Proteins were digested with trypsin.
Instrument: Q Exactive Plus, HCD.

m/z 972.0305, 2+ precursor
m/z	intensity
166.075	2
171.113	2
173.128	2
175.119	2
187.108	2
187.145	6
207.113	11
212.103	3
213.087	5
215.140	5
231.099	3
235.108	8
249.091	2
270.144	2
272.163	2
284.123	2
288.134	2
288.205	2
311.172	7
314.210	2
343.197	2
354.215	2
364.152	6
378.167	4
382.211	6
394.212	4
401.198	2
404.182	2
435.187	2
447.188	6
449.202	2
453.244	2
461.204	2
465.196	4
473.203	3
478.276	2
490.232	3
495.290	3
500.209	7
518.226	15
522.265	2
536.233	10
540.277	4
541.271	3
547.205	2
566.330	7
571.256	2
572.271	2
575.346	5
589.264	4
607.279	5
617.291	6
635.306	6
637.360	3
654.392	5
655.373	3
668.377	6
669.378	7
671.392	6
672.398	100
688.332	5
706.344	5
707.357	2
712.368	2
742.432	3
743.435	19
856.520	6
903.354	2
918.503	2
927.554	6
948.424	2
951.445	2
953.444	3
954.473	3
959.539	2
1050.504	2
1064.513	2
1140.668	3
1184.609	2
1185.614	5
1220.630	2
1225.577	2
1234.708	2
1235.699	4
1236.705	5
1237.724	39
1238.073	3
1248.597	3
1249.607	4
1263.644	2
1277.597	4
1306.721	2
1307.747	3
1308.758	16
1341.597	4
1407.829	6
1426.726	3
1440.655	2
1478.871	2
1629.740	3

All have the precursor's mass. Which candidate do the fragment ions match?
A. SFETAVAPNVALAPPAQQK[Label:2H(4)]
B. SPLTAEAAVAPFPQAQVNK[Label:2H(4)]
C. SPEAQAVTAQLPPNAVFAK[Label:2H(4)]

Result: A, SFETAVAPNVALAPPAQQK[Label:2H(4)]. b and y ions matched: 16 for A, 1 for B and 0 for C.

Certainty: very strong
Annotated peaks: 672.398 = y6; 1237.724 = y12; 743.435 = y7; 1308.758 = y13; 518.226 = b5-H2O; 207.113 = a2; 536.233 = b5; 235.108 = b2; 566.330 = internal PNVALA; 311.172 = internal PNV; 635.306 = b6; 1407.829 = y14; 364.152 = b3; 856.520 = y8; 927.554 = y9; 382.211 = internal VAPN; 617.291 = b6-H2O; 447.188 = b4-H2O; 688.332 = b7-H2O; 575.346 = y5; 706.344 = b7; 213.087 = internal ET-H2O; 465.196 = b4; 394.212 = internal PPAQ; 378.167 = internal FET; 212.103 = internal PN; 495.290 = internal PNVAL; 231.099 = internal ET; 1140.668 = y11; 655.373 = y6-NH3; 272.163 = internal TAV; 522.265 = internal PPAQQ; 449.202 = internal FETA; 343.197 = internal TAVA; 171.113 = internal AV; 1478.871 = y15